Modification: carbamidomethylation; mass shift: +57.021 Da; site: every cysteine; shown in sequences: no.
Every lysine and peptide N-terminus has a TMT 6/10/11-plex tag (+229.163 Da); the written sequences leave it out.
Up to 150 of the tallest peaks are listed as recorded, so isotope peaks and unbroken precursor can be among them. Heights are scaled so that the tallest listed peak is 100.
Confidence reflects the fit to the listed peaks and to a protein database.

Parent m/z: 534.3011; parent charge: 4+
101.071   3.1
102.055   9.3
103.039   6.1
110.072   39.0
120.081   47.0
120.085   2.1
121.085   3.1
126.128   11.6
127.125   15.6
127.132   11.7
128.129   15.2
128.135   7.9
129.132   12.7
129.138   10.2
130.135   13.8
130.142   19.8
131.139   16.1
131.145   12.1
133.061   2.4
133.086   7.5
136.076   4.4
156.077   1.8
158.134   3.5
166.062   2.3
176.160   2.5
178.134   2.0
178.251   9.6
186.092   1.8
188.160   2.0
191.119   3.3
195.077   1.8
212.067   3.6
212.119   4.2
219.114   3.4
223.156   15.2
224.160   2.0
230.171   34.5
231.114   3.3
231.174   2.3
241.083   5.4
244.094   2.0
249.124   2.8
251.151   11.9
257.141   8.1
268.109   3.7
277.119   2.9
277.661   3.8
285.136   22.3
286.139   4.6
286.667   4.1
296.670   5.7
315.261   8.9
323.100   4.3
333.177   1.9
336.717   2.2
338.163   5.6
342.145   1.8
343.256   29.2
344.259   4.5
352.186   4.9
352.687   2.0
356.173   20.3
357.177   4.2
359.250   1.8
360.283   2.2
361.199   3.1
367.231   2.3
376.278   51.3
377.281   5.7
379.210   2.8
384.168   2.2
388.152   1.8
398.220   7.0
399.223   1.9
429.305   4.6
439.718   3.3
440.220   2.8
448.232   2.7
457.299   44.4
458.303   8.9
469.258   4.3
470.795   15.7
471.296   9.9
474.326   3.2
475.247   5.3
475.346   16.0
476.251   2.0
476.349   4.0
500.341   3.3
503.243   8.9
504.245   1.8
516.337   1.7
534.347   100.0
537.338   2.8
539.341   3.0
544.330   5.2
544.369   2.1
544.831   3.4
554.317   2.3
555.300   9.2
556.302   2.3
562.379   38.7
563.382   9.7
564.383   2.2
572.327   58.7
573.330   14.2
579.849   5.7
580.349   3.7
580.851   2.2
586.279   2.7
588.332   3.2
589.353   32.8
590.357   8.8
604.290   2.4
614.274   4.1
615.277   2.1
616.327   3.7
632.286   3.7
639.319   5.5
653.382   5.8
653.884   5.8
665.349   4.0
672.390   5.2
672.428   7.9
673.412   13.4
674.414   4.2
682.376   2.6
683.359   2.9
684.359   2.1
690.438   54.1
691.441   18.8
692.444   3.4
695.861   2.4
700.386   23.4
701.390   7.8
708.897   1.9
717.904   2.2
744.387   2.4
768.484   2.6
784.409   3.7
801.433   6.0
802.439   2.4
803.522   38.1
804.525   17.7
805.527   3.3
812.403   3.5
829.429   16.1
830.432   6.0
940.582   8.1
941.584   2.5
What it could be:
1. LNDQEFAFHIQSVK [99%]
Modifications: only the fixed ones; Molecular formula: C92[13C]8H154N22[15N]2O27; Share of listed intensity explained: 76%; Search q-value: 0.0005; Species: Desulfitobacterium hafniense; Order not fixed by the main ion series: none
Interpreted peaks: 572.327 is b3; 690.438 is y4; 376.278 is y1; 120.081 is immonium F; 457.299 is b2; 110.072 is immonium H; 562.379 is y3; 803.522 is y5; 230.171 is tag ion; 343.256 is b1; 700.386 is b4; 285.136 is internal FH; 356.173 is internal AFH; 130.142 is reporter; 691.441 is y4 13C; 804.525 is y5 13C; 829.429 is b5; 131.139 is reporter; 475.346 is y2; 470.795 is y6++; 127.125 is reporter; 223.156 is internal HI-CO; 128.129 is reporter; 573.330 is b3 13C; 130.135 is reporter; 673.412 is y4-NH3; 129.132 is reporter; 131.145 is reporter; 251.151 is internal HI; 127.132 is reporter; 126.128 is reporter; 129.138 is reporter; 471.296 is y6++ 13C; 563.382 is y3 13C; 102.055 is immonium E; 555.300 is b3-NH3; 458.303 is b2 13C; 315.261 is a1; 503.243 is internal FAFH; 940.582 is y6; 257.141 is internal FH-CO; 672.428 is y4-H2O; 128.135 is reporter; 701.390 is b4 13C; 398.220 is internal FHI; 801.433 is a5; 830.432 is b5 13C; 653.382 is y9++; 653.884 is y9++ 13C; 377.281 is y1 13C; 579.849 is y8++; 672.390 is a4; 544.330 is y7++; 286.139 is internal FH 13C; 429.305 is a2; 344.259 is b1 13C; 469.258 is internal AFHI; 357.177 is internal AFH 13C; 674.414 is y4-NH3 13C; 476.349 is y2 13C; 580.349 is y8++ 13C; 812.403 is b5-NH3; 219.114 is internal FA; 544.831 is y7++ 13C; 692.444 is y4 13C2; 805.527 is y5 13C2; 191.119 is internal FA-CO; 121.085 is immonium F 13C; 101.071 is immonium Q; 683.359 is b4-NH3; 277.119 is internal EF; 249.124 is internal EF-CO; 379.210 is internal HIQ; 682.376 is b4-H2O; 941.584 is y6 13C; 802.439 is a5 13C; 231.174 is tag ion 13C; 554.317 is b3-H2O; 556.302 is b3-NH3 13C; 717.904 is y10++; 336.717 is y4-H2O++; 564.383 is y3 13C2; 580.851 is y8++ 13C2; 684.359 is b4-NH3 13C; 544.369 is y3-H2O; 244.094 is internal DQ; 224.160 is internal HI-CO 13C; 399.223 is internal FHI 13C; 708.897 is y10-H2O++; 504.245 is internal FAFH 13C; 359.250 is y1-NH3

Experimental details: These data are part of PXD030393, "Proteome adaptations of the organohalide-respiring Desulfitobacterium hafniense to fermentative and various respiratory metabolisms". Organism(s): Desulfitobacterium hafniense DCB-2. Sample conditions: strain: DCB-2; material: cells; extract: OFF-Gel peptide fraction; fraction: 05. Digestion of the proteins employed trypsin. The instrument was Orbitrap Fusion Lumos, and the fragmentation method was HCD.